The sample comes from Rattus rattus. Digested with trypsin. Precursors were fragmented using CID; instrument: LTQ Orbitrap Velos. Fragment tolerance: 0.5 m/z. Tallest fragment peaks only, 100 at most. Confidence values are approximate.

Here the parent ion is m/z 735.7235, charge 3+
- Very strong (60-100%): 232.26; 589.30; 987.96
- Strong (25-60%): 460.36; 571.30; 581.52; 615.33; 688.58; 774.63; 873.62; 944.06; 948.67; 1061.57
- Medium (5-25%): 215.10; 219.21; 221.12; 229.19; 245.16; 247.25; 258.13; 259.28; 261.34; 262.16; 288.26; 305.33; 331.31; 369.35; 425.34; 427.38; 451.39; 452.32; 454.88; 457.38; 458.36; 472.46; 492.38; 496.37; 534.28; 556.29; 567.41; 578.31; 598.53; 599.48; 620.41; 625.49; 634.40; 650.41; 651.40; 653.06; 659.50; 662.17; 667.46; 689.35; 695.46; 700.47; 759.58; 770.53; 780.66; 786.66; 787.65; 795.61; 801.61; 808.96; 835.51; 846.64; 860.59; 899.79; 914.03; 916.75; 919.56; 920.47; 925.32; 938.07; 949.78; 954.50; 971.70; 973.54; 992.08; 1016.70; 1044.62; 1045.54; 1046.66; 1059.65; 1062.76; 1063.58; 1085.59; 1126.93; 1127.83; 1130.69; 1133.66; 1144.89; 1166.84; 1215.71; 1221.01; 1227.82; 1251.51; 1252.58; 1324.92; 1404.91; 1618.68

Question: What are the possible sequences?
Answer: [+304.2054]-TDEQGLIVEDLVEEVGR
Estimated confidence: 0.99

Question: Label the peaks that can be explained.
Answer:
- y5, 589.30
- b15++, 987.96
- y2, 232.26
- y6, 688.58
- b13++, 873.62
- b7, 1061.57
- b6, 948.67
- y4, 460.36
- b14++, 938.07
- b5, 835.51
- y10, 1144.89
- b3, 650.41
- y8, 916.75
- b11++, 759.58
- y7, 801.61
- b12++, 808.96
- y9, 1045.54
- b7-NH3, 1044.62
- b6 iso1, 949.78
- b3 iso1, 651.40
- y3, 331.31
- b7 iso1, 1062.76
- b10, 1404.91

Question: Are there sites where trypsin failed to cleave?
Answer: No missed cleavages.

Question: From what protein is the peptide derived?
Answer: Ras GTPase-activating protein 1 (Rasa1, P50904, Rattus norvegicus), residues 316 to 332.

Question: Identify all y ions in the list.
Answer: y2, y3, y4, y5, y6, y7, y8, y9 and y10.